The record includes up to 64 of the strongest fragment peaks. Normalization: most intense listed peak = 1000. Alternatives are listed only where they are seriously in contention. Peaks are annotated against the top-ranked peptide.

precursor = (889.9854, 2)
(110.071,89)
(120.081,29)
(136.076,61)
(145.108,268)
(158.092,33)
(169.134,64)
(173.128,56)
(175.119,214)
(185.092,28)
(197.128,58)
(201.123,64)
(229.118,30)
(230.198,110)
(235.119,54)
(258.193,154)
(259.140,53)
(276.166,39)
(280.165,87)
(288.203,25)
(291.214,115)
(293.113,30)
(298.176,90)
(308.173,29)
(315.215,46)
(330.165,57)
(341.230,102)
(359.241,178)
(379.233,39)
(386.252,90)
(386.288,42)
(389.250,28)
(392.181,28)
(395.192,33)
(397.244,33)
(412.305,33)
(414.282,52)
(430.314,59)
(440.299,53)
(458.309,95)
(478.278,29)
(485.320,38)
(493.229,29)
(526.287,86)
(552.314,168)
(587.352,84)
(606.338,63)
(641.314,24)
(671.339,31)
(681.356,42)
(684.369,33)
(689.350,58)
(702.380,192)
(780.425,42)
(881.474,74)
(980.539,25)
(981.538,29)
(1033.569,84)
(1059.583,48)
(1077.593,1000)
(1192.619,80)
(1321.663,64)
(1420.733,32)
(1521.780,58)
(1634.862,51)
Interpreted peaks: {"175.119": "y1", "276.166": "y2", "389.250": "y3", "552.314": "y4", "681.356": "y5", "780.425": "y6", "881.474": "y7", "980.539": "y8", "1077.593": "y9", "1192.619": "y10", "1321.663": "y11", "1420.733": "y12", "1521.780": "y13", "258.193": "b1", "359.241": "b2", "458.309": "b3", "587.352": "b4", "702.380": "b5", "158.092": "y1-NH3", "259.140": "y2-NH3", "1059.583": "y9-H2O", "341.230": "b2-H2O", "440.299": "b3-H2O", "684.369": "b5-H2O", "981.538": "b8-H2O", "230.198": "a1", "430.314": "a3", "169.134": "internal-PV-CO", "173.128": "internal-TV-CO", "197.128": "internal-PV", "201.123": "internal-TV", "229.118": "internal-VE", "280.165": "internal-PVT-H2O", "293.113": "internal-EY", "298.176": "internal-PVT", "330.165": "internal-TVE", "392.181": "internal-VEY", "397.244": "internal-PVTV", "493.229": "internal-TVEY", "526.287": "internal-PVTVE", "689.350": "internal-PVTVEY", "136.076": "Y immonium", "145.108": "intact tag"}
Rank 1: [+144.1021]-LTVEDPVTVEYITR [confident]
PTMs: an iTRAQ 4-plex tag on the N-terminus; Formula: C77[13C]3H131N18[15N]O26; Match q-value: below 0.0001; Order not fixed by the main ion series: none

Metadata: The sample analysed here came from Mus musculus. Conditions of this sample: material: sperm; itraq mix: Cmtm4 knockout and wild type. The protease here was trypsin. MS instrument: Q Exactive.